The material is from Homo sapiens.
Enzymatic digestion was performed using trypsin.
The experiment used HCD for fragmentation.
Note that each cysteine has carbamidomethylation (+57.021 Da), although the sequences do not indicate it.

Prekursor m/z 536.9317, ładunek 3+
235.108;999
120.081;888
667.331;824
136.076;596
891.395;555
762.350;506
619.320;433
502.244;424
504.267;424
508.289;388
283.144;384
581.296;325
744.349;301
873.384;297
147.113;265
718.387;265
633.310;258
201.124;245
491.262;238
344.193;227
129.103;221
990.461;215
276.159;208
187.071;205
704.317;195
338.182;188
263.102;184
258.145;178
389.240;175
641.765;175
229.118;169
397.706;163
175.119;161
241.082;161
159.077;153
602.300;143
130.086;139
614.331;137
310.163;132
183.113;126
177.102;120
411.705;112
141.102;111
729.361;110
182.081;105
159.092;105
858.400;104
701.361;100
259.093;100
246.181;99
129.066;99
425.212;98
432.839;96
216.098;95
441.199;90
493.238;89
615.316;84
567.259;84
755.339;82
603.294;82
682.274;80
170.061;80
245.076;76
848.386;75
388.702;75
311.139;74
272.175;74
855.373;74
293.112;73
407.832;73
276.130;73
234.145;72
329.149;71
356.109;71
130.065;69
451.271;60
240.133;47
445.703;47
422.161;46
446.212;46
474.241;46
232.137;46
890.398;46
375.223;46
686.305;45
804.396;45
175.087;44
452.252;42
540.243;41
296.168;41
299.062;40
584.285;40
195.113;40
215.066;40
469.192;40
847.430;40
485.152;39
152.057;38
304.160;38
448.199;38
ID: KSQFQVEEEDIEK - high
PTMs: none
Formula: C69H109N17O27
Precursor mass error: +3.3 ppm
Share of listed intensity explained: 35%
Cleavages seen: 10 of 12
Protein match: Ras GTPase-activating protein 2 (RASA2, Q15283)
Location: 238-250
Measured neutral mass: 1607.773 Da
Order not shown by the fragments: K1-Q3
Fragment matches: y1 = 147.11; y2 = 276.16; y3 = 389.24; y4 = 504.27; y5 = 633.31; y6 = 762.35; y7 = 891.40; y8 = 990.46; b3 = 344.19; b4 = 491.26; b5 = 619.32; b5++ = 310.16; b6 = 718.39; b7 = 847.43; y1-H2O = 129.10; y1-NH3 = 130.09; y2-H2O = 258.15; y7-H2O = 873.38; b6-NH3 = 701.36; F immonium = 120.08